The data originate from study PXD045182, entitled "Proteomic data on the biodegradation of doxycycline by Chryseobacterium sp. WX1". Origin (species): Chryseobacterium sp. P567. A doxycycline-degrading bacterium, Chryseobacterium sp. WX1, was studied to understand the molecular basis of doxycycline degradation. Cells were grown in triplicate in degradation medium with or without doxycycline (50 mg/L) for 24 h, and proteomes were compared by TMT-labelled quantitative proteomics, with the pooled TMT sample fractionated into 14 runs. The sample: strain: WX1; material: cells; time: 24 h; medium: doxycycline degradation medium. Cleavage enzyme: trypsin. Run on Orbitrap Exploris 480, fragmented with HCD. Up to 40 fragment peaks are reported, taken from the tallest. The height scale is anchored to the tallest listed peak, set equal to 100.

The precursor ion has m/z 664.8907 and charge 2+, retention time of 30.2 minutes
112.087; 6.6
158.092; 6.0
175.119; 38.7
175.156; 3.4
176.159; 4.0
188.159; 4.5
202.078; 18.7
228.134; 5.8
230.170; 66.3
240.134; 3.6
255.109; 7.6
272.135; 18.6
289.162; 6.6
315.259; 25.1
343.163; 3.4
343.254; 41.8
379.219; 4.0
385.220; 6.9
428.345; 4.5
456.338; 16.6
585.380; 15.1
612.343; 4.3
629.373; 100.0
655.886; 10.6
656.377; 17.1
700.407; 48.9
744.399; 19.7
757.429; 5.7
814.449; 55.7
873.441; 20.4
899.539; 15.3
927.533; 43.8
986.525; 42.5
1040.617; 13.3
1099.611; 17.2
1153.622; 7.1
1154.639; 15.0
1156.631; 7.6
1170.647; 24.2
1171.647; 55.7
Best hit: [TMT6plex]-LIEDGGIINR
Est. probability: 99%
Alternatives: n/a
Elemental formula: C55[13C]4H102N15[15N]O18
Precursor mass error: +0.4 ppm
Matched intensity: 79%
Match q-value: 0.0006
Residues whose order the peaks leave open: none
Peak labels:
imm. R-17 112.087
y1-17 158.092
y1 175.119
int IN 228.134
cleaved tag 230.170
y2-17 272.135
y2 289.162
a1 315.259
int DGGI 343.163
b1 343.254
y3-17 385.220
a2 428.345
b2 456.338
b3 585.380
y6-17 612.343
y6 629.373
precursor-18^2 655.886
precursor-17^2 656.377
b4 700.407
y7 744.399
b5 757.429
b6 814.449
y8 873.441
a7 899.539
b7 927.533
y9 986.525
b8 1040.617